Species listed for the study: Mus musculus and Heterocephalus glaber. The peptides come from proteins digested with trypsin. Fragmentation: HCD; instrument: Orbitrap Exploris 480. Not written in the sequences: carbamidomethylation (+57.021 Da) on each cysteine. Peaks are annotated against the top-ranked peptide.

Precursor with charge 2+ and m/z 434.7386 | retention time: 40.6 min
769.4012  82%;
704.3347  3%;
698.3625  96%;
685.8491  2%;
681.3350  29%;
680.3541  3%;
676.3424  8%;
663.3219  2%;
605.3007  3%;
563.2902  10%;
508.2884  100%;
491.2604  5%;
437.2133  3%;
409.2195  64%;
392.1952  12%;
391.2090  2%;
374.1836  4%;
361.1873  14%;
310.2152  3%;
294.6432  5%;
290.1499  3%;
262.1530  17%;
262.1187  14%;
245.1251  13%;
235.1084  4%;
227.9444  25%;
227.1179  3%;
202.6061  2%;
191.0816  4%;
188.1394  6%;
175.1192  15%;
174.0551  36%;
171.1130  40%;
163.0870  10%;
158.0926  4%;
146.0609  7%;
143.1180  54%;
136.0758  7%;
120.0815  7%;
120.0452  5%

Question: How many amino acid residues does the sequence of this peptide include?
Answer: Peptide length = 7 residues.

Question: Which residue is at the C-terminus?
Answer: R, arginine.

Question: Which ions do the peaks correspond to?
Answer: {"F immonium": 120.0815, "a2": 143.1180, "y1-NH3": 158.0926, "b2": 171.1130, "y1": 175.1192, "int(FS)": 235.1084, "y2-NH3": 245.1251, "int(AW[Trp->Kynurenin])": 262.1187, "y2": 262.1530, "int(W[Trp->Kynurenin]V)": 290.1499, "b3": 361.1873, "y3-H2O": 391.2090, "y3-NH3": 392.1952, "y3": 409.2195, "y4-NH3": 491.2604, "y4": 508.2884, "b6-H2O": 676.3424, "y5-H2O": 680.3541, "y5-NH3": 681.3350, "y5": 698.3625, "y6": 769.4012}

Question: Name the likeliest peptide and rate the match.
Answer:
1. VAW[Trp->Kynurenin]VFSR, very likely, 90%

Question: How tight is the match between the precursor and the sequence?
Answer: Theoretical m/z = 434.7374, thus error = +2.7 ppm.

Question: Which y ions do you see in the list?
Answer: y1, y2, y3, y4, y5 and y6.